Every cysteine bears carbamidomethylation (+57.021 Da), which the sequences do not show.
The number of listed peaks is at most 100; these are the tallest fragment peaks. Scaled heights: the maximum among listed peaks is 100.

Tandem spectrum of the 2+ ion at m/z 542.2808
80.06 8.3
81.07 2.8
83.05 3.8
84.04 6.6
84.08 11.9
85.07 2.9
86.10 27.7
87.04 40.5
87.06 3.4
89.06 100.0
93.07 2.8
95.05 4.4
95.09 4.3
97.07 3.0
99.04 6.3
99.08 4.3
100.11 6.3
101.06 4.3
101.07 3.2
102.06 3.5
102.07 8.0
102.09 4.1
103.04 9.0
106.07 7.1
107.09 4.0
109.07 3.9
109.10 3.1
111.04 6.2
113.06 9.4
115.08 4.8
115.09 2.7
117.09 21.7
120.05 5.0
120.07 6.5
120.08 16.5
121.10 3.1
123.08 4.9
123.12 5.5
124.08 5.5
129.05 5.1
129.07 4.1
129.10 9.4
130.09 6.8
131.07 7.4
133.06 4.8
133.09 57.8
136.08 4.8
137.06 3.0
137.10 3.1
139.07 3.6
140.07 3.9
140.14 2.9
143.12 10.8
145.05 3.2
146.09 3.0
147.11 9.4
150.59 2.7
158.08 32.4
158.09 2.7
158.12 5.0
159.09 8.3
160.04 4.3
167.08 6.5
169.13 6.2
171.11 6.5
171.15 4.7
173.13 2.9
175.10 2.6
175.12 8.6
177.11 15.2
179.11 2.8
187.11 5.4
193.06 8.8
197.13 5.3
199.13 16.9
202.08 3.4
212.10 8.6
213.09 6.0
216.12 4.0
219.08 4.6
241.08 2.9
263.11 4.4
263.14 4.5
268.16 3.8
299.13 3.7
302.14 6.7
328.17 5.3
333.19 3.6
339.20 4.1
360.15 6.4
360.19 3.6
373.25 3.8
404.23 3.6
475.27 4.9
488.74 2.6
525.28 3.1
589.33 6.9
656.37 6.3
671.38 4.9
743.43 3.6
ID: PNSNPVAAWK
Reliability: 90%
PTMs: none; Molecular formula: C49H74N14O14; Calculated mass: 1082.5509 Da; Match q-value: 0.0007; Protein match: Carbonic anhydrase (cynT, A0R566); Position in protein: 2-11; Organism: Mycolicibacterium smegmatis; Precursor neutral mass: 1082.547 Da; Order not shown by the fragments: P1-N2, P5-V6
Peak assignments: immonium K-NH3 84.08; y1 147.11; y1-H2O 129.10; b2 212.10; immonium W 159.09; y1-NH3 130.09; y4 475.27; y6 671.38; b3 299.13; y3 404.23; y2 333.19; immonium N 87.06

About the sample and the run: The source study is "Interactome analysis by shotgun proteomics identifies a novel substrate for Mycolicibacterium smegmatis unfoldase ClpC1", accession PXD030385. The specimen is from Mycolicibacterium smegmatis MC2 155. Conditions of this sample: strain: MC2155; treatment: anti-FLAG co-immunoprecipitation. Protease for the digest: trypsin. Spectra from Q Exactive.